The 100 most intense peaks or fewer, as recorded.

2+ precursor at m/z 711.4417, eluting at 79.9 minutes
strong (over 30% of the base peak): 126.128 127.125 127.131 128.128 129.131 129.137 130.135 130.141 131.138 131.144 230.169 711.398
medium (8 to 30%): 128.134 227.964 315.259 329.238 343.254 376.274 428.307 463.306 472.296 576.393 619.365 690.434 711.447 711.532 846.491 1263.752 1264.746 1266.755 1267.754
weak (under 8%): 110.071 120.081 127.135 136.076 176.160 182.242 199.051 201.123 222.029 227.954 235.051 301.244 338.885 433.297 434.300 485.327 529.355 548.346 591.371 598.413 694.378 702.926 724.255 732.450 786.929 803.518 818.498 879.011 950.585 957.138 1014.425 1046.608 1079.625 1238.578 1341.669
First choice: [+229.1629]-IEFLNLSK[+229.1629]
Estimated confidence: 0.99
PTMs: a TMT 6/10/11-plex tag on the N-terminus and a TMT 6/10/11-plex tag on K8
Formula: C61[13C]8H114N12[15N]2O17
Monoisotopic mass: 1420.8695 Da
Share of listed intensity explained: 73%
Cleavages seen: 7 of 7
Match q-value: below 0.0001
Observed mass: 1420.869 Da
Marked peaks:
120.081,imm. F
126.128,reporter ion
127.125,reporter ion
127.131,reporter ion
127.135,reporter ion
128.128,reporter ion
128.134,reporter ion
129.131,reporter ion
129.137,reporter ion
130.135,reporter ion
130.141,reporter ion
131.138,reporter ion
131.144,reporter ion
230.169,cleaved tag
315.259,a1
343.254,b1
376.274,y1
463.306,y2
472.296,b2
576.393,y3
591.371,a3
619.365,b3
690.434,y4
702.926,parent-NH3++
732.450,b4
803.518,y5
818.498,a5
846.491,b5
950.585,y6
1046.608,b7
1079.625,y7

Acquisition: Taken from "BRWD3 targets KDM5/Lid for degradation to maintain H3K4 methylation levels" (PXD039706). Organism: Drosophila melanogaster. The sample: material: embryos; time: 18-24 h after egg laying; extract: anti-HA immunoprecipitation; mixed conditions: BRWD3-HA IP and Oregon-R control IP, 3 replicates each. Proteins were cut into peptides with trypsin. Tandem mass spectra were obtained on Orbitrap Fusion by means of HCD fragmentation.